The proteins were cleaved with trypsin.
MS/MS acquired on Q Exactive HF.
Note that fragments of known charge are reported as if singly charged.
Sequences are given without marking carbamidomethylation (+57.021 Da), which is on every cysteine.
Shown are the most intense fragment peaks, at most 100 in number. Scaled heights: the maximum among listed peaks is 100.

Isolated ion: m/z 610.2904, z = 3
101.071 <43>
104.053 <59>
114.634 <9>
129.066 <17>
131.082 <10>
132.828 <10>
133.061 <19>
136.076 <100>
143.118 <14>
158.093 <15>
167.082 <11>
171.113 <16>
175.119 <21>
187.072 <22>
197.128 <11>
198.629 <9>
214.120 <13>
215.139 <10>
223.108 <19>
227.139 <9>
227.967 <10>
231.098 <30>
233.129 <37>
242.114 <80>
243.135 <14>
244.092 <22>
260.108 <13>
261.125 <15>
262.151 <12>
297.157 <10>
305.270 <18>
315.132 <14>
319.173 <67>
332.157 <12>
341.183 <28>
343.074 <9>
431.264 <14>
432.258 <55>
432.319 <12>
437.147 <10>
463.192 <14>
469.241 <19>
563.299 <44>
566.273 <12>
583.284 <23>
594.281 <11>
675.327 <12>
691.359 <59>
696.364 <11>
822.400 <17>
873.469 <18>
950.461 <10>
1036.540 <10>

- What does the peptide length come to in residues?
  16 residues in total.

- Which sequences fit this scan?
  YSTEIVADQMQMLGSR (almost certain)

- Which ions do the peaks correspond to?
  101.071 imm Q | 104.053 imm M | 136.076 imm Y | 143.118 int VA-28 | 158.093 y1-17 | 171.113 int VA | 175.119 y1 | 187.072 int AD | 215.139 int EI-28 | 223.108 a2 | 231.098 int TE | 243.135 int EI | 244.092 int DQ | 260.108 int QM | 262.151 y2 | 315.132 int ADQ | 319.173 y3 | 432.258 y4 | 563.299 y5 | 594.281 b5 | 675.327 b6-18 | 691.359 y6 | 822.400 y7 | 950.461 y8

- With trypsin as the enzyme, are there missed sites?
  The peptide contains none.